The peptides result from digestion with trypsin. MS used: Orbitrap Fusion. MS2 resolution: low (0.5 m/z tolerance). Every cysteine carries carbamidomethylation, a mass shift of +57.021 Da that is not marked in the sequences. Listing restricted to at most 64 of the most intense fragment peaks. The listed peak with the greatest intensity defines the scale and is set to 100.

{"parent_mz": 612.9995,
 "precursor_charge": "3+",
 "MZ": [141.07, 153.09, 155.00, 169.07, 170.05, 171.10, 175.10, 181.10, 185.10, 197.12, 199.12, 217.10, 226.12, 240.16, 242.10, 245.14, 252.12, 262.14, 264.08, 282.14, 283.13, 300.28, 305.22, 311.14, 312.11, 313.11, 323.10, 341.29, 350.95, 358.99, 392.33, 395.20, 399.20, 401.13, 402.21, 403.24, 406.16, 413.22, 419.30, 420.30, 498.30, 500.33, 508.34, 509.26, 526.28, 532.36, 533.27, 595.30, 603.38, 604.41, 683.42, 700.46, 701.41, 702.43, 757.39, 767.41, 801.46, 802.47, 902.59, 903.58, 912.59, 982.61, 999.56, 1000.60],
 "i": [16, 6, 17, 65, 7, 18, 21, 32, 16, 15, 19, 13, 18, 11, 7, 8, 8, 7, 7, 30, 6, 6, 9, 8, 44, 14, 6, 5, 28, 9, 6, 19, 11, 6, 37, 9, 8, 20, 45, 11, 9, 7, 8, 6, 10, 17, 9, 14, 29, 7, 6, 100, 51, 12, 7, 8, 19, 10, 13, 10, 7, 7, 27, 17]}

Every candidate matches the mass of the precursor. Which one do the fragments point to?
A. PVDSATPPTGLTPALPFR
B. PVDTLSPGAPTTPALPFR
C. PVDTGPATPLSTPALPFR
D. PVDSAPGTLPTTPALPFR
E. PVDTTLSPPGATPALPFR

Answer B: PVDTLSPGAPTTPALPFR.

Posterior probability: 99%
Ions assigned:
a2: 169.07
y1: 175.10
b2: 197.12
y2-NH3: 305.22
b3: 312.11
y6^2+: 350.95
b4-H2O: 395.20
y3-NH3: 402.21
y3-NH3 iso1: 403.24
b4: 413.22
y3: 419.30
y3 iso1: 420.30
a5: 498.30
y9^2+: 500.33
b5-H2O: 508.34
b5: 526.28
y4: 532.36
b6-H2O: 595.30
y5: 603.38
y5 iso1: 604.41
y6-NH3: 683.42
y6: 700.46
y6 iso1: 701.41
b8: 767.41
y7: 801.46
y7 iso1: 802.47
y8: 902.59
y9-NH3: 982.61
y9: 999.56
y9 iso1: 1000.60